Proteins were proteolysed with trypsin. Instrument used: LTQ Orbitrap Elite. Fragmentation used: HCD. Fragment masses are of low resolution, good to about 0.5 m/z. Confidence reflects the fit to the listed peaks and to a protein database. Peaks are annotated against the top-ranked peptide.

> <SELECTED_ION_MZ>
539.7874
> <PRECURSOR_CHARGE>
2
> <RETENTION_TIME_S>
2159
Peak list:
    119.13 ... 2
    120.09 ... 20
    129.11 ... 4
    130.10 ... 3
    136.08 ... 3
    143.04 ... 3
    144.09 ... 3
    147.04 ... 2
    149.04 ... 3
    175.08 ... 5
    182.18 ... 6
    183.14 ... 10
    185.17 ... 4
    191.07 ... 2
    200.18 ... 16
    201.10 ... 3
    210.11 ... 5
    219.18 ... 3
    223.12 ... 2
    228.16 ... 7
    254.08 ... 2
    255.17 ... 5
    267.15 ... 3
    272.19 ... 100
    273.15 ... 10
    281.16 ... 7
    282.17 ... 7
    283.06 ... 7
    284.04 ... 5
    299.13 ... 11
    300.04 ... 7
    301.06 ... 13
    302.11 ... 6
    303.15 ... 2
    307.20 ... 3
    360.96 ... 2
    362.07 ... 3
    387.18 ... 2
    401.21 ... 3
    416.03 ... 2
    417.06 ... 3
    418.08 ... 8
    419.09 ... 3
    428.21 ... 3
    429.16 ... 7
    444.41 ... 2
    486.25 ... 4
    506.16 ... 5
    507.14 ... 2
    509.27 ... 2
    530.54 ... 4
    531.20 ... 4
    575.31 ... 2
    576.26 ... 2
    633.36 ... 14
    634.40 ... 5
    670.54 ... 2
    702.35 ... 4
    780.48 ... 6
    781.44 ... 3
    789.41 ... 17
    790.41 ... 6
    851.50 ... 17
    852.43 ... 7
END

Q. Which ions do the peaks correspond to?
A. 175.08: y1, 272.19: y2, 387.18: y3, 486.25: y4, 633.36: y5, 780.48: y6, 851.50: y7, 228.16: b2, 299.13: b3, 255.17: y2-NH3, 210.11: b2-H2O, 281.16: b3-H2O, 428.21: b4-H2O, 429.16: b4-NH3, 575.31: b5-H2O, 576.26: b5-NH3, 789.41: b7-H2O, 200.18: a2, 120.09: immonium F, 634.40: y5+i, 781.44: y6+i, 852.43: y7+i

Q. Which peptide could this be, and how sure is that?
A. QVAFFVDPR (high, 99%)

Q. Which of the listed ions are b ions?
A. b2 and b3.

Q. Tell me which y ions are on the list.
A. y1, y2, y3, y4, y5, y6 and y7.

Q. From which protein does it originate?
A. Large ribosomal subunit protein uL23 (rplW, Q72CH8, Nitratidesulfovibrio vulgaris), residues 25 to 33.

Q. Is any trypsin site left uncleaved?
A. Count: 0.